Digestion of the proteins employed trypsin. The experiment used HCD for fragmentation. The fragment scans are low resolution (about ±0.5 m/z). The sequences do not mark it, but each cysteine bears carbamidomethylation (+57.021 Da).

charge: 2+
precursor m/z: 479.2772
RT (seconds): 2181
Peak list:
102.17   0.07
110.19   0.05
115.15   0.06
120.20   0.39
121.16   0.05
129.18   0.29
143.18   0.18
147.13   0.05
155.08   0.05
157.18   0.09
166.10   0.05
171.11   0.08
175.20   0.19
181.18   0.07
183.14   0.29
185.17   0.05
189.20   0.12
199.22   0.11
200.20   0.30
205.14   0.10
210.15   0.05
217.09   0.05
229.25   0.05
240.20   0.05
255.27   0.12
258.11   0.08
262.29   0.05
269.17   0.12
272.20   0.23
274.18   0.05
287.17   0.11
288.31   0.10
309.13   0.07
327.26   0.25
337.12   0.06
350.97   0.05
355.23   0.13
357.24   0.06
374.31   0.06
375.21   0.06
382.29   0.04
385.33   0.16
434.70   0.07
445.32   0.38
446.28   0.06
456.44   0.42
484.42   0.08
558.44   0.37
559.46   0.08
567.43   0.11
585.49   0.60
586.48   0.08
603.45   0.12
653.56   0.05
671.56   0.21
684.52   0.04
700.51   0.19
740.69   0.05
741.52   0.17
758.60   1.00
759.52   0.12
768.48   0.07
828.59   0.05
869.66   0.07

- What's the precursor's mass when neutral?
  Multiplying (m/z − 1.00728) by 2 gives a neutral mass of 956.540 Da.

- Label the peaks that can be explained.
  157.18 = y1-H2O | 175.20 = y1 | 183.14 = b2-NH3 | 200.20 = b2 | 229.25 = y2-NH3 | 269.17 = b3-H2O | 287.17 = b3 | 357.24 = y3-NH3 | 374.31 = y3 | 382.29 = b4-H2O | 445.32 = y4 | 446.28 = y4 iso1 | 558.44 = y5 | 559.46 = y5 iso1 | 567.43 = b6-NH3 | 671.56 = y6 | 684.52 = a7 | 741.52 = y7-NH3 | 758.60 = y7 | 759.52 = y7 iso1 | 869.66 = y8-NH3

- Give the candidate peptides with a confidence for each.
  AQSLLAQAR
Estimated probability: 0.99

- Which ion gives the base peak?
  The identity of the m/z 758.60 peak is y7: the last 7 residues (SLLAQAR), charge 1+.